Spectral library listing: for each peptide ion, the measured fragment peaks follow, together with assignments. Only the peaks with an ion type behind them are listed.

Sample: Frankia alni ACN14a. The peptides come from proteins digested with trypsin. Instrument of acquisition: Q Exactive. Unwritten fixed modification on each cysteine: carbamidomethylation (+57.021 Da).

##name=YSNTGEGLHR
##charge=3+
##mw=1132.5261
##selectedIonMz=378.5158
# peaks
[84.04, 4] E-H2O immonium,
[86.10, 36] L/I immonium,
[102.06, 7] E immonium,
[110.07, 13] H immonium,
[112.09, 8] R-NH3 immonium,
[136.08, 100] Y immonium,
[156.59, 6] y2 2+,
[175.12, 47] y1,
[188.10, 4] int. NT-CO,
[202.08, 10] int. SN,
[216.10, 3] int. NT,
[223.11, 13] a2,
[251.10, 6] b2,
[295.15, 3] y2-NH3,
[312.18, 16] y2,
[334.68, 4] y6 2+,
[376.20, 6] y7-H2O 2+,
[425.26, 3] y3,
[433.71, 4] y8-NH3 2+,
[477.23, 3] y9-NH3 2+,
[482.29, 18] y4,
[611.33, 6] y5,
[668.35, 16] y6,
[769.39, 9] y7
Estimated probability: 99%

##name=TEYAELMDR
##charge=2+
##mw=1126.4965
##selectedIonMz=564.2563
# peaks
[84.05, 12] E-H2O immonium,
[86.10, 87] L/I immonium,
[102.06, 12] E immonium,
[112.09, 9] R-NH3 immonium,
[136.08, 57] Y immonium,
[158.09, 8] y1-NH3,
[175.12, 97] y1,
[203.10, 100] a2,
[207.11, 12] int. YA-CO,
[231.10, 79] b2,
[235.11, 9] int. YA,
[394.16, 8] b3,
[421.19, 13] y3,
[534.27, 28] y4,
[663.31, 31] y5,
[734.35, 52] y6,
[897.42, 77] y7
Estimated probability: 99%

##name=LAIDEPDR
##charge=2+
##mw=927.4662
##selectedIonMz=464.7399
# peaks
[70.07, 38] P immonium,
[84.05, 5] E-H2O immonium,
[86.10, 100] L/I immonium,
[102.06, 9] E immonium,
[112.09, 7] R-NH3 immonium,
[157.13, 14] a2,
[158.09, 4] y1-NH3,
[175.12, 27] y1,
[185.13, 7] b2,
[387.20, 5] y3,
[516.24, 6] y4,
[631.27, 9] y5,
[744.35, 4] y6
Estimated probability: 99%

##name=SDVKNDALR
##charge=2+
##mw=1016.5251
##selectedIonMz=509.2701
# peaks
[72.08, 44] V immonium,
[84.08, 15] K-NH3 immonium,
[86.10, 5] L/I immonium,
[112.09, 5] R-NH3 immonium,
[158.09, 6] y1-NH3,
[175.07, 11] a2,
[175.12, 37] y1,
[203.07, 25] b2,
[228.17, 11] int. VK,
[288.20, 3] y2,
[302.13, 4] b3,
[342.21, 2] y3-NH3,
[350.19, 13] y6-NH3 2+,
[358.71, 46] y6 2+,
[399.23, 1] y7-H2O 2+,
[399.73, 4] y7-NH3 2+,
[408.24, 58] y7 2+,
[457.24, 4] y4-NH3,
[465.76, 8] y8 2+,
[474.27, 16] y4,
[544.27, 1] b5,
[571.28, 5] y5-NH3,
[588.31, 100] y5,
[659.30, 3] b6,
[699.38, 4] y6-NH3,
[716.40, 57] y6,
[815.48, 11] y7,
[843.42, 1] b8
Estimated probability: 99%